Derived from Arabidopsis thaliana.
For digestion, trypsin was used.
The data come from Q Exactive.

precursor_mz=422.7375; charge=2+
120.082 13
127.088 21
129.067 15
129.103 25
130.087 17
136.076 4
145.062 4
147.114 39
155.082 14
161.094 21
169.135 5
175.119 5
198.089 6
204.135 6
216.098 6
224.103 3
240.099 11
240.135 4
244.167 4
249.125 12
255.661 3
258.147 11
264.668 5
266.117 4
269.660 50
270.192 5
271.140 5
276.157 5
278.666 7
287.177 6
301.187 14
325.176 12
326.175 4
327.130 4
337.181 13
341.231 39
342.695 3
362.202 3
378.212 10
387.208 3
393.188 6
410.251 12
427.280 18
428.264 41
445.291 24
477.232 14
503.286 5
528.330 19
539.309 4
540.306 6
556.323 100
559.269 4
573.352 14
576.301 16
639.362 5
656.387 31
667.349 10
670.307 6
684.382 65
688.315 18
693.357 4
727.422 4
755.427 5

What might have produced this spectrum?
* RLASQQAA	99%

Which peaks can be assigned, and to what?
556.323  b5
684.382  b6
269.660  b5-H2O(2+)
428.264  b4
341.231  b3
656.387  a6
161.094  y2
528.330  a5
410.251  b4-H2O
667.349  b6-NH3
378.212  b7(2+)
278.666  b5(2+)
198.089  internal SQ-H2O
216.098  internal SQ
270.192  b2
271.140  y3-H2O
755.427  b7
727.422  a7
342.695  b6(2+)

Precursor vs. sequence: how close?
The mass error is +4.9 ppm, as the calculated m/z is 422.7354.

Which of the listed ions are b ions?
b2, b3, b4, b5, b6 and b7.